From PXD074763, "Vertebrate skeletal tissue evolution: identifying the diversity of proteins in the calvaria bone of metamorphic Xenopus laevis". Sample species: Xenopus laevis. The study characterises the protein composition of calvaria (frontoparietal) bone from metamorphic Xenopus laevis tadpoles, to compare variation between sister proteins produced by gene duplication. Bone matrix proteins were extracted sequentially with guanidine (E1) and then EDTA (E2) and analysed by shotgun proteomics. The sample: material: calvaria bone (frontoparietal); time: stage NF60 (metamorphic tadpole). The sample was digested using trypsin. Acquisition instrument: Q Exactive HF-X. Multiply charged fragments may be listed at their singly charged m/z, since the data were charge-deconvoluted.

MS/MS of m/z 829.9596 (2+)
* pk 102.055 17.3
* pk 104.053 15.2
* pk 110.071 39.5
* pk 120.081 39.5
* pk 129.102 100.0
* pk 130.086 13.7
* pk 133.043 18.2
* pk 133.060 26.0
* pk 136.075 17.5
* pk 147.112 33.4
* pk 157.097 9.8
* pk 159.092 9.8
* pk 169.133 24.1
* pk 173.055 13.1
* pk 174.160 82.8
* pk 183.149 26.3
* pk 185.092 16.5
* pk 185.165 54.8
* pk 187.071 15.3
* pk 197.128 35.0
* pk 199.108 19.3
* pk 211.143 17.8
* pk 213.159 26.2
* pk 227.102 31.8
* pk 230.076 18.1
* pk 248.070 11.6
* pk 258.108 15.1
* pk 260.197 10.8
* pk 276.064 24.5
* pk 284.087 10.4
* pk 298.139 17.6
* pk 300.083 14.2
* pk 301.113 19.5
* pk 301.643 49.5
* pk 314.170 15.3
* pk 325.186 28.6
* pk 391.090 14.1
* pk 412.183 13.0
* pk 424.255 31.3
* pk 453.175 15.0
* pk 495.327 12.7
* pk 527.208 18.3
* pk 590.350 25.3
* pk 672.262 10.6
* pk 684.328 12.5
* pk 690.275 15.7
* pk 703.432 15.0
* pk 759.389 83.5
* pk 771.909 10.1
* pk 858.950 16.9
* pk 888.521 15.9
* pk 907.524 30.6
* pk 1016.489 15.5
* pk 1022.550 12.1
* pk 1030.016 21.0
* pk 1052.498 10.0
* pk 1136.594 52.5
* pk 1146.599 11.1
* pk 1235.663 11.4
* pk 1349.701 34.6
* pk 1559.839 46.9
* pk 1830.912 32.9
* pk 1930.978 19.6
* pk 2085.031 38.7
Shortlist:
- VPLNVNN(deam)GFLGTATLK, 0.99
Elemental formula: C75H123N19O23; Calculated mass: 1657.9039 Da; Neutral mass: 1657.905 Da
Ions assigned:
* pk 102.055 17.3 "?"
* pk 104.053 15.2 "?"
* pk 110.071 39.5 "?"
* pk 120.081 39.5 "imm F"
* pk 129.102 100.0 "y1-H2O"
* pk 130.086 13.7 "y1-NH3"
* pk 133.043 18.2 "?"
* pk 133.060 26.0 "?"
* pk 136.075 17.5 "?"
* pk 147.112 33.4 "y1"
* pk 157.097 9.8 "?"
* pk 159.092 9.8 "?"
* pk 169.133 24.1 "a2"
* pk 173.055 13.1 "?"
* pk 174.160 82.8 "?"
* pk 183.149 26.3 "?"
* pk 185.092 16.5 "?"
* pk 185.165 54.8 "?"
* pk 187.071 15.3 "?"
* pk 197.128 35.0 "b2"
* pk 199.108 19.3 "?"
* pk 211.143 17.8 "?"
* pk 213.159 26.2 "?"
* pk 227.102 31.8 "?"
* pk 230.076 18.1 "?"
* pk 248.070 11.6 "?"
* pk 258.108 15.1 "?"
* pk 260.197 10.8 "y2"
* pk 276.064 24.5 "?"
* pk 284.087 10.4 "?"
* pk 298.139 17.6 "?"
* pk 300.083 14.2 "?"
* pk 301.113 19.5 "?"
* pk 301.643 49.5 "?"
* pk 314.170 15.3 "?"
* pk 325.186 28.6 "internal PLN"
* pk 391.090 14.1 "?"
* pk 412.183 13.0 "?"
* pk 424.255 31.3 "b4"
* pk 453.175 15.0 "?"
* pk 495.327 12.7 "?"
* pk 527.208 18.3 "?"
* pk 590.350 25.3 "y6"
* pk 672.262 10.6 "?"
* pk 684.328 12.5 "?"
* pk 690.275 15.7 "?"
* pk 703.432 15.0 "y7"
* pk 759.389 83.5 "?"
* pk 771.909 10.1 "y15-NH3²⁺"
* pk 858.950 16.9 "?"
* pk 888.521 15.9 "?"
* pk 907.524 30.6 "y9"
* pk 1016.489 15.5 "?"
* pk 1022.550 12.1 "y10"
* pk 1030.016 21.0 "?"
* pk 1052.498 10.0 "?"
* pk 1136.594 52.5 "y11"
* pk 1146.599 11.1 "?"
* pk 1235.663 11.4 "y12"
* pk 1349.701 34.6 "y13"
* pk 1559.839 46.9 "y15"
* pk 1830.912 32.9 "?"
* pk 1930.978 19.6 "?"
* pk 2085.031 38.7 "?"